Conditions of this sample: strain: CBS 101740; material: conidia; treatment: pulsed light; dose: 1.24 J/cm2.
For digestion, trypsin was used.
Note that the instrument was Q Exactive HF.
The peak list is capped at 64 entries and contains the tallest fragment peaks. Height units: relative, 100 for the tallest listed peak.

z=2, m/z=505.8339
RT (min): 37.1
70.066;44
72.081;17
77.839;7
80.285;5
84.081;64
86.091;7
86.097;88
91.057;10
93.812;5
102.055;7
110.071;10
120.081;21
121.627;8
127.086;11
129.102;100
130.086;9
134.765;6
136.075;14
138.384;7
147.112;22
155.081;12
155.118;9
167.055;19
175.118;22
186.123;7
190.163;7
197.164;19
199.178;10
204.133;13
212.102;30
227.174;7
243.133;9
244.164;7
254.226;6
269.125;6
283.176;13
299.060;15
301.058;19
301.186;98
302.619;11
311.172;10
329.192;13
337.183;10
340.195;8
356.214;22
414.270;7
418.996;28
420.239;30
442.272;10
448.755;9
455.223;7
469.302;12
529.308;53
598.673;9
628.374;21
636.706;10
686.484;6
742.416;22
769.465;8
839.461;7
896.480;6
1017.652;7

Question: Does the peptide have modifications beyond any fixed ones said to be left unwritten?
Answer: Negative.

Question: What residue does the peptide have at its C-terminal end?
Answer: It is lysine (K).

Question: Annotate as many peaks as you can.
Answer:
mz,ion
70.066,imm. P
84.081,imm. K-NH3
86.097,imm. L/I
102.055,imm. E
129.102,y1-H2O
130.086,y1-NH3
147.112,y1
186.123,y2-H2O
204.133,y2
283.176,y3-H2O
301.186,y3
414.270,y4
469.302,int(ILEI)

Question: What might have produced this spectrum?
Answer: {"KILEIIPGK": "95%"}

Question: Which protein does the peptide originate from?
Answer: Transaldolase (ASPBRDRAFT_175619, A0A1L9ULK4), residues 85 to 93.

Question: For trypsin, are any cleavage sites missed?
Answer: Cleavage was missed after K1, for a total of 1.

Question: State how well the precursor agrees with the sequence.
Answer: Theoretical m/z 505.8341; mass error -0.3 ppm.